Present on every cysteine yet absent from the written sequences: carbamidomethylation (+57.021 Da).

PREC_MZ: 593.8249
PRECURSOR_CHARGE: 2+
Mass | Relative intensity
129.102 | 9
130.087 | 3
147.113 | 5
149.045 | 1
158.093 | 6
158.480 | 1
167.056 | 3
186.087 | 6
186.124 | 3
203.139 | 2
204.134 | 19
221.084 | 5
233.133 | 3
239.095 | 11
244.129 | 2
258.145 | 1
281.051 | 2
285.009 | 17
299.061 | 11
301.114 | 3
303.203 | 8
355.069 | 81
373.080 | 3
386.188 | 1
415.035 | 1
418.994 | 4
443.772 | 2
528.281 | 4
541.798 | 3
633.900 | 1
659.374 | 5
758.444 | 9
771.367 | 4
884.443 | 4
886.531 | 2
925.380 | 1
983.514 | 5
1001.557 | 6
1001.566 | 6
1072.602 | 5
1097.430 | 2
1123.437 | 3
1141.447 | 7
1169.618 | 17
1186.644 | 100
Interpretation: NADKVNEIVGK [0.99]
Molecular formula: C50H87N15O18 | Calculated monoisotopic mass: 1185.6354 Da | Share of listed intensity explained: 52% | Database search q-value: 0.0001 | Protein: Cell division protein DedD (dedD, P09549) | Protein positions: 153-163 | Precursor neutral mass: 1185.635 Da | Order not shown by the fragments: N6-E7
Fragment ions: 129.102 (y1-18); 130.087 (y1-17); 147.113 (y1); 158.093 (a2); 186.087 (b2); 186.124 (y2-18); 204.134 (y2); 301.114 (b3); 303.203 (y3); 386.188 (b7^2); 443.772 (y8^2); 528.281 (b5); 659.374 (y6); 758.444 (y7); 771.367 (b7); 884.443 (b8); 886.531 (y8); 983.514 (b9); 1001.566 (y9); 1072.602 (y10); 1186.644 (p)

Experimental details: Organism of origin: Escherichia coli. Recorded for this sample: strain: chi1488 (minicell-producing); material: minicells (cell poles); extract: anti-GFP pull-down of MS2-GFP-bound RNA, on-bead tryptic digest. The digesting enzyme was trypsin. Acquisition instrument: Q Exactive Plus. Fragments with a clear isotope pattern were recalculated as singly charged ions.